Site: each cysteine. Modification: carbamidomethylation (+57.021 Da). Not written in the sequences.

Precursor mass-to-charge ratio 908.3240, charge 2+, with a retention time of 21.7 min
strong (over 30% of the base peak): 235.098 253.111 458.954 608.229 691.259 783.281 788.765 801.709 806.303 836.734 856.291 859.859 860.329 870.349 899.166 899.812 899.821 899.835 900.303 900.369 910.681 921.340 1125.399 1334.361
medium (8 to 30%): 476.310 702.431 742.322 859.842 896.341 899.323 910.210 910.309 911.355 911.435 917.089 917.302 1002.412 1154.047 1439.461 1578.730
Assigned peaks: 691.259 (y4) | 806.303 (y5) | 899.323 (precursor-H2O++) | 899.812 (precursor-NH3++) | 899.821 (precursor-H2O++ 13C) | 1125.399 (b8)
Potential peptides: {"NHQLY[Phospho]CNDCY[Phospho]LR": "about even, 60%"}
Neutral mass: 1814.633 Da

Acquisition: Material from Homo sapiens was analysed. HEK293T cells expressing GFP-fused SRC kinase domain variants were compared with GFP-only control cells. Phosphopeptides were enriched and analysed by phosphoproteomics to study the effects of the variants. Experimental condition: strain: HEK293T; material: cell lysate; extract: TiO2 phosphopeptide enrichment. Peptides were generated by digestion with trypsin.